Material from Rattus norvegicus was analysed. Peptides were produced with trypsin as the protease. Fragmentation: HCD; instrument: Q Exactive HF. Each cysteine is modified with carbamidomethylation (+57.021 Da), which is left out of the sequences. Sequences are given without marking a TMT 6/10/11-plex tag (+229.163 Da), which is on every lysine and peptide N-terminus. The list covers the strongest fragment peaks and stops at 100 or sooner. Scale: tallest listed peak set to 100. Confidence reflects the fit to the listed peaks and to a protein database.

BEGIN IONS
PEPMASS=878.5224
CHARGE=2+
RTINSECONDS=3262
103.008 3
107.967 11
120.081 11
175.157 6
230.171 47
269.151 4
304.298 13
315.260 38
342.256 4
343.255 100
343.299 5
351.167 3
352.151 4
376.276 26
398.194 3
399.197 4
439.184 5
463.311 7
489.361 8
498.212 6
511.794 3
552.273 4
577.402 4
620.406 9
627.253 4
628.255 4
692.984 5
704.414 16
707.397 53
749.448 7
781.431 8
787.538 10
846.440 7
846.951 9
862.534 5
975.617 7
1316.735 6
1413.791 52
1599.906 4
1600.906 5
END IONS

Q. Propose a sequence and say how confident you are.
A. {"IPPEDLIEMLK": "99%"}

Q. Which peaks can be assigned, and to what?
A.
230.171 whole tag
315.260 a1+
343.255 b1+
376.276 y1+
439.184 int. PPED
489.361 y2+
620.406 y3+
707.397 y10++
749.448 y4+
781.431 b5+
862.534 y5+
975.617 y6+
1316.735 y9+
1413.791 y10+

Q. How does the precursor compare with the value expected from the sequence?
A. Calculated m/z: 878.5202; error: +2.5 ppm.

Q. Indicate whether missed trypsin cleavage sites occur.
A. None were missed.

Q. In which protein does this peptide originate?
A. Secretogranin-2 (Scg2, P10362), residues 362 to 372.

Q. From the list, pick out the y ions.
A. y1, y2, y3, y4, y5, y6, y9 and y10.